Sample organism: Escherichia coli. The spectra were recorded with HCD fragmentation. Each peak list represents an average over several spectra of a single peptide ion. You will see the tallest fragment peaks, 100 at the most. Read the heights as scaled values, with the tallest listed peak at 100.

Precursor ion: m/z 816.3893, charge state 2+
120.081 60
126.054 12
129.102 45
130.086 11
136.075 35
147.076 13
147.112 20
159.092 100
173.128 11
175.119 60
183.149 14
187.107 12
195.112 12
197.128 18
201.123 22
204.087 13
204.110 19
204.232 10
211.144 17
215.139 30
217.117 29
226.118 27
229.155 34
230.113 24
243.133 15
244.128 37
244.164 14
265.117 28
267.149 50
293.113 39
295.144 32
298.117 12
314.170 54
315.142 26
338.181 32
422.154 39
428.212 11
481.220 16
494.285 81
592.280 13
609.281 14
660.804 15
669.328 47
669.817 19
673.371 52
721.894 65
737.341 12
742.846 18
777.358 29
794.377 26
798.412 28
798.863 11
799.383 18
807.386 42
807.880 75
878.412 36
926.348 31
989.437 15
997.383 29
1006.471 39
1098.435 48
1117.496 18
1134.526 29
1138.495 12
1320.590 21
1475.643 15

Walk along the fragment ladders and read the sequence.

The neutral mass of the precursor (m/z 816.3893, 2+) is 1630.764 Da.

From a start of water plus a proton (19.018), the y ions read from the C-terminal end:
y1 175.119: +156.101 = R
y2 338.181: +163.062 = Y
y3 494.285: +156.104 = R
y ion 794.377: +300.092 = a gap that this step does not resolve
Beyond the last y ion, up to the whole peptide (MH+): 837.39 = a gap that this step does not resolve

b series, read from the N-terminus, starting from a proton (1.007):
b2 295.144: +294.137 = maybe F + F
b3 481.220: +186.076 = W
b4 609.281: +128.061 = Q
b5 737.341: +128.060 = Q
b ion 1138.495: +401.154 = a gap that this step does not resolve
From the final b ion to the full peptide (MH+, water subtracted): 475.27 = a gap that this step does not resolve

b 737.341 plus y 794.377 differs from the neutral mass plus two protons by 101.06 = T

Reading, N- to C-terminus: [294.137 Da]WQQT[300.092 Da]RYR (unresolved stretches are given as masses).

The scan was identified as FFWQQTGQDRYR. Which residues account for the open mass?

FF accounts for the 294.137 gap (calc. 294.137).
GQD accounts for the 300.092 gap (calc. 300.107).
The peptide's calculated mass is 1630.764 Da.

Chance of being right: 99%
Peak assignments: 120.081 = immonium F, 136.075 = immonium Y, 159.092 = immonium W, 175.119 = y1, 230.113 = internal-QT, 267.149 = a2, 295.144 = b2, 315.142 = internal-WQ, 338.181 = y2, 481.220 = b3, 494.285 = y3, 592.280 = y4-NH3, 609.281 = b4, 660.804 = y10-NH3(2+), 669.328 = y10(2+), 737.341 = b5, 742.846 = y11(2+), 777.358 = y6-NH3, 794.377 = y6, 807.386 = p-H2O(2+), 807.880 = p-NH3(2+), 1134.526 = y9-NH3, 1138.495 = b9, 1320.590 = y10-NH3